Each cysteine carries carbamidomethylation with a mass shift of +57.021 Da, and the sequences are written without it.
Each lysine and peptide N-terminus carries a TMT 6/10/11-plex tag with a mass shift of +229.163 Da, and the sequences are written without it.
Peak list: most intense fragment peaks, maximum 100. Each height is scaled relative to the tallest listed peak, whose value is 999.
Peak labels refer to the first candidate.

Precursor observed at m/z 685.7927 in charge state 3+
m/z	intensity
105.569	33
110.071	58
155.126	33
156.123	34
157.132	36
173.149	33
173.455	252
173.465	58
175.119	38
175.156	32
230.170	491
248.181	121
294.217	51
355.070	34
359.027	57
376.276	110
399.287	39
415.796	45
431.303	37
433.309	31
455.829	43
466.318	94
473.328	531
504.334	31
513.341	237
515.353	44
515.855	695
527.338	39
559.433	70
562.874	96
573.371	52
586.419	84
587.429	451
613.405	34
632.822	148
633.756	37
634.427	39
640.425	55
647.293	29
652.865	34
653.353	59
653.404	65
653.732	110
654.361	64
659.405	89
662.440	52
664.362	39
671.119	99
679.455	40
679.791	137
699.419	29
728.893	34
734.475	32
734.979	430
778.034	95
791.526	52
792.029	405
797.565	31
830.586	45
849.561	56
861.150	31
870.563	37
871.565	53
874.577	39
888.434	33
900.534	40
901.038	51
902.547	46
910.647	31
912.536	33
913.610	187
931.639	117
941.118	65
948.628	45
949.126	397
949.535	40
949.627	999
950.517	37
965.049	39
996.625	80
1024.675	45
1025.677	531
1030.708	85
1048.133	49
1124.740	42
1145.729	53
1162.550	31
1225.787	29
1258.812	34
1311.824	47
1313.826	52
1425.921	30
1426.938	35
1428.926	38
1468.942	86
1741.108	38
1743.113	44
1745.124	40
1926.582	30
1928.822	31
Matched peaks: cleaved tag at 230.170, b1^2 at 294.217, y1 at 376.276, b3^2 at 399.287, y3^2 at 415.796, b4^2 at 455.829, y4^2 at 466.318, y2 at 473.328, b5-H2O^2 at 504.334, b5^2 at 513.341, y5^2 at 515.855, a1 at 559.433, b6^2 at 562.874, y6^2 at 573.371, b1 at 587.429, b7^2 at 613.405, parent-H2O^3 at 679.791, y9^2 at 734.979, b8^2 at 792.029, b3 at 797.565, y3 at 830.586, b4 at 910.647, y4 at 931.639, b5 at 1025.677, y5 at 1030.708, b6 at 1124.740, y6 at 1145.729, b7 at 1225.787, y7 at 1258.812, y9 at 1468.942
Proposed peptide: KPILDVTKPK [confident]
Calculated monoisotopic mass: 2054.3639 Da | Error: -3.7 ppm | Cleavages seen: 8 of 9 | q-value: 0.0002 | From protein: Leucine zipper transcription factor-like protein 1 (LZTFL1, Q9NQ48) | Protein positions: 128-137 | Protein's organism: Homo sapiens | Precursor neutral mass: 2054.356 Da | Order not fixed by the main ion series: P2-I3

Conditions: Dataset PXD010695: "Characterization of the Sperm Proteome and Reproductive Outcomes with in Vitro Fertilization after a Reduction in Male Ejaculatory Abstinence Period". organism=Homo sapiens. Experimental condition: material: sperm from semen; clinical group: normal. For digestion, trypsin was used. These are HCD spectra acquired on Orbitrap Fusion.